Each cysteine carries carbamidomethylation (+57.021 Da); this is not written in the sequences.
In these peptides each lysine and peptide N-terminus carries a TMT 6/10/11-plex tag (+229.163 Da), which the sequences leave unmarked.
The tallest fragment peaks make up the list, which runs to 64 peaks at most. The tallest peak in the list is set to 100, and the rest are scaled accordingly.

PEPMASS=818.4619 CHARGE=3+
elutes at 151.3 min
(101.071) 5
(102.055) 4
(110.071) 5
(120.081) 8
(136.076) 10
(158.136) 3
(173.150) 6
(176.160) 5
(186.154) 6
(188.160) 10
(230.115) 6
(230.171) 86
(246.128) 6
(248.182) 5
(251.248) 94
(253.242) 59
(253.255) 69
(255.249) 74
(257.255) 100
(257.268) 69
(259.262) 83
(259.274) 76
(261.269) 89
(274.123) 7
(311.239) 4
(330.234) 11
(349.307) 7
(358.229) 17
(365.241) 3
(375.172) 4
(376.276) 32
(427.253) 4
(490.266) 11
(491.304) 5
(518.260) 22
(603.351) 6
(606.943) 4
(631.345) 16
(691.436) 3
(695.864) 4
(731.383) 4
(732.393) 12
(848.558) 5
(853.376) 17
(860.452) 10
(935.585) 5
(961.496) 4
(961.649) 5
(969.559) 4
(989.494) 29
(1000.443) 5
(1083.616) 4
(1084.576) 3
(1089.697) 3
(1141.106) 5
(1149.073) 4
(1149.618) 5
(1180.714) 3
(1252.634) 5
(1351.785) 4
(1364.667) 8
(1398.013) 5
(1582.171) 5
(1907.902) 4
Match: QCLTQELFDQLKDK (0.99)
Elemental formula: C100[13C]12H184N23[15N]3O32S; Calculated mass: 2452.3604 Da; Precursor mass error: +1.4 ppm; Cleavages seen: 11 of 13; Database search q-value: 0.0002; Observed mass: 2452.364 Da; Order not shown by the fragments: L7-D9
What each peak is: immonium Q (101.07), immonium E (102.06), immonium F (120.08), cleaved tag (230.17), a1 (330.23), b1 (358.23), y1 (376.28), a2 (490.27), y2 (491.30), b2 (518.26), a3 (603.35), b3 (631.35), b4 (732.39), y3 (848.56), b5 (860.45), a6 (961.50), y4 (961.65), b6 (989.49), b7-H2O (1084.58), y5 (1089.70), b9 (1364.67)

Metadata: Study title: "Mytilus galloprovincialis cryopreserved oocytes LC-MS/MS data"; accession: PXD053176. Taxon: Mytilus galloprovincialis. The sample: material: oocytes; multiplexed conditions: seawater control, DMSO 1.5 M, ethylene glycol 1.5 M, each cryoprotectant with flash freezing or monitored slow freezing; fraction: 6. Cleaved with trypsin. The mass spectrometer was LTQ Orbitrap Elite.